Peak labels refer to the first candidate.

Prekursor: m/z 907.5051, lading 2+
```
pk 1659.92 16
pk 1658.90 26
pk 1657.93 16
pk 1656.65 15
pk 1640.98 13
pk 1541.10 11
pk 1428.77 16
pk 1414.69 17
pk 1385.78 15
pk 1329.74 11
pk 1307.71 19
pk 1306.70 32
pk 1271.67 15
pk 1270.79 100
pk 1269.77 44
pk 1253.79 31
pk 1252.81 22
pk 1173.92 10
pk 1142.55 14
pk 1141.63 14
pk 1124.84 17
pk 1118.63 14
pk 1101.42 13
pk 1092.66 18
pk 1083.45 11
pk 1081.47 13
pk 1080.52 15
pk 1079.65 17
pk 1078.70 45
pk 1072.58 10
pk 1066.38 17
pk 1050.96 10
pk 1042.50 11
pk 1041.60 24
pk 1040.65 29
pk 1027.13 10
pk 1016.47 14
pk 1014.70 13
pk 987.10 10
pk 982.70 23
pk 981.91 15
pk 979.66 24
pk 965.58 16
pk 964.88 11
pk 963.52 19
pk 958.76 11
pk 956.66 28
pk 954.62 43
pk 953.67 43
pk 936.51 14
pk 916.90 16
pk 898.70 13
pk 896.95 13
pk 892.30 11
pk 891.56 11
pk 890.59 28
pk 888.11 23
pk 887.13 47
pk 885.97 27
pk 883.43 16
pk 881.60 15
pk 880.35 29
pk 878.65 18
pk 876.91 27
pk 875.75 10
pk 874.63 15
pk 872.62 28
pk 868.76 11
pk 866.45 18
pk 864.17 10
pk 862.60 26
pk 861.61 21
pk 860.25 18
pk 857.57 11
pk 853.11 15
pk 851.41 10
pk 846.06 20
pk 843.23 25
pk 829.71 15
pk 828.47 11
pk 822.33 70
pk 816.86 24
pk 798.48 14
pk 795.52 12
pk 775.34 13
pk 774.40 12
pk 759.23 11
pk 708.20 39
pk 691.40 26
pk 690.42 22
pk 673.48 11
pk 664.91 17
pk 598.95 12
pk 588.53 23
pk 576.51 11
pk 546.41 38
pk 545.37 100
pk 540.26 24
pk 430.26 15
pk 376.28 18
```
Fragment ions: b3 (545.37), y11 (1269.77), y8 (953.67), b3 13C (546.41), y9 (1040.65), y9 13C (1041.60), b6 (861.61), b2 (430.26), b8 (1118.63), y10 (1141.63), parent-18(2+) (898.70), b5 (774.40), b4 (673.48)
Candidate: [TMT6plex]-SLDQTSPC[Carbamidomethyl]PLVLVR
Confidence: 0.99
Modifications: a TMT 6/10/11-plex tag on the N-terminus and carbamidomethylation on C8
Formula: C76[13C]4H137N20[15N]O24S
Mass error: -0.8 ppm
Matched intensity: 18%
Backbone bonds with an ion: 6 of 13
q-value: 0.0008
Source protein: Dynamin-binding protein (DNMBP, Q6XZF7)
Location: 684-697
Protein's organism: Homo sapiens
Residues the ladder does not order: S1-L2, P7-C8, P9-R14

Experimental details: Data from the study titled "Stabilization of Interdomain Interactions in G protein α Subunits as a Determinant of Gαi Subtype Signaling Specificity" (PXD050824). Species of origin: Homo sapiens. Proteins were digested with trypsin. Fragment spectra were generated by CID and measured on Orbitrap Fusion. Fragment m/z values are accurate only to about 0.5.